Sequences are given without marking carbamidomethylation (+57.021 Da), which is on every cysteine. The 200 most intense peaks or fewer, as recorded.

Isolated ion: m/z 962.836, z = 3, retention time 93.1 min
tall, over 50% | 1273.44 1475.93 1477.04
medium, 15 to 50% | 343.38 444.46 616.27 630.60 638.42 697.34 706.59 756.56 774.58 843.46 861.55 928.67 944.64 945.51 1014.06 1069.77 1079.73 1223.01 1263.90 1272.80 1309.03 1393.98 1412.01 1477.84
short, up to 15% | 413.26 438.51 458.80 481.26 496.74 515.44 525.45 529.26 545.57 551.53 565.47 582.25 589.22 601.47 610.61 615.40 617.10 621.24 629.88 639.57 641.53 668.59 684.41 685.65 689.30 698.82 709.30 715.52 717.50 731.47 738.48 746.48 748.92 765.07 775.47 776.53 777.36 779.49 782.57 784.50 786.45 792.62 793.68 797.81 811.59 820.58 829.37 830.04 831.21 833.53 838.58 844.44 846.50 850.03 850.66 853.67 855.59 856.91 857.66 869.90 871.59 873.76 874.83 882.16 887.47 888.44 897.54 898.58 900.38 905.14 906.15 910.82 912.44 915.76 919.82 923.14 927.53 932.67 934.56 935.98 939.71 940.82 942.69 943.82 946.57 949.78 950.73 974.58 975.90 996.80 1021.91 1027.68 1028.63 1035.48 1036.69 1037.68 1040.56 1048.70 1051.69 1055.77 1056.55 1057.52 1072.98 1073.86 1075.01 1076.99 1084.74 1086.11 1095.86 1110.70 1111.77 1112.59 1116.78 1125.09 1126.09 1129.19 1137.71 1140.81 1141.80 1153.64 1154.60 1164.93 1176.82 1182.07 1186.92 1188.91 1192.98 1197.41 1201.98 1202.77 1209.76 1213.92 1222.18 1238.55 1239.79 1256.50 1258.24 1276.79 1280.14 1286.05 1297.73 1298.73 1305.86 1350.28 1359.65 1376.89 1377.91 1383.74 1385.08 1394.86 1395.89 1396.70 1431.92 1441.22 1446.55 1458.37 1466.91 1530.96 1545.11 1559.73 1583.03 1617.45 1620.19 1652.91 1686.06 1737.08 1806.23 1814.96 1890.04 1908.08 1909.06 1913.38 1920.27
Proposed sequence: LPQWLPSQEPEAVPLQVLSGSDATPAR (prob. 99%)
Chemical formula: C129H204N34O41 | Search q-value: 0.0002 | Protein: Tetratricopeptide repeat protein (MXAN_0945, Q1DDR7) | Position in protein: 739-765 | Stretches of unproven order: L1-W4, P6-Q8, P14-L15, Q16-V17, P25-R27
Ions assigned:
1475.93 → b13
1477.04 → b13 13C
638.42 → b5
343.38 → y3
861.55 → y9
1272.80 → b24 2+
1079.73 → b9
1412.01 → y14
774.58 → y8
444.46 → y4
843.46 → b15 2+ or y9-H2O
706.59 → y14 2+
630.60 → y6
1263.90 → b24-H2O 2+
525.45 → b4
932.67 → b8-H2O
775.47 → y8 13C
738.48 → b13 2+
717.50 → y7
1057.52 → b19 2+
974.58 → y10
1076.99 → y21 2+ or b20-H2O 2+
639.57 → b5 13C
1125.09 → y22 2+
1129.19 → b21 2+
1222.18 → b23 2+
515.44 → y5
950.73 → b8
1686.06 → b15
1377.91 → b12 13C
1376.89 → b12
1176.82 → b10
1305.86 → b11

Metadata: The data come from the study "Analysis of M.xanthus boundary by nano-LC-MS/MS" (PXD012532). Biological source: Myxococcus xanthus DK 1622. Sample details: strain: DK1622; material: colony cells from interaction zone; medium: CTT agar (1.5%); pairing: wild type with wild type (non-boundary); genotype: wild type. The peptides come from proteins digested with trypsin. The fragmentation method was CID, and the measurements were made on LTQ Orbitrap Velos. Fragments were measured at unit resolution, so match them within 0.5 m/z.